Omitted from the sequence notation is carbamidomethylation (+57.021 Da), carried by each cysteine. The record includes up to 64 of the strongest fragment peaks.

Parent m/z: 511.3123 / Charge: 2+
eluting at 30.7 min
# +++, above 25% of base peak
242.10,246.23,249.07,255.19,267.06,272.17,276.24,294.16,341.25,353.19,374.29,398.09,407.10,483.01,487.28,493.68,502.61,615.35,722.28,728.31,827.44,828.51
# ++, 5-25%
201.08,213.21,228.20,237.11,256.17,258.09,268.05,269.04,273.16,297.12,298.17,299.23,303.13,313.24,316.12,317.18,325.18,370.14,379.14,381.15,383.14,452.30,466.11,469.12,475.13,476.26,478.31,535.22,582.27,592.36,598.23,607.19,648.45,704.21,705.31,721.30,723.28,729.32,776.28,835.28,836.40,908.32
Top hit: GHVLQIGAVK [secure, 99%]
Mods: none | Elemental formula: C46H80N14O12 | Monoisotopic mass: 1020.6080 Da | Protein match: Chorismate synthase (aroC, P31104) | Residues: 161-170 | Species: Bacillus subtilis | Neutral mass: 1020.610 Da | Order not fixed by the main ion series: V9-K10
Identified fragments: 294.16 b3, 728.31 y7, 827.44 y8, 374.29 y4, 483.01 y9²⁺, 502.61 prec-H2O²⁺, 828.51 y8 isotope, 246.23 y2, 487.28 y5, 615.35 y6, 276.24 b3-H2O, 407.10 b4, 729.32 y7 isotope, 535.22 b5, 776.28 b8, 317.18 y3, 705.31 b7, 379.14 a4, 228.20 y2-H2O, 648.45 b6

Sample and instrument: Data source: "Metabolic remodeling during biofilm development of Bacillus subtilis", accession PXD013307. In terms of species, the sample is from Bacillus subtilis subsp. subtilis NCIB 3610 = ATCC 6051 = DSM 10. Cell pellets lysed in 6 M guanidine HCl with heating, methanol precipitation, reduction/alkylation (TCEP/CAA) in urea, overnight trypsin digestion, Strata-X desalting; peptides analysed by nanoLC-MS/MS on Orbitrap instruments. Sample conditions: strain: NCIB 3610; material: pellicle biofilm cells; time: 28 h. The sample was digested using trypsin. Dissociation method: HCD. Fragments were measured at unit resolution, so match them within 0.5 m/z.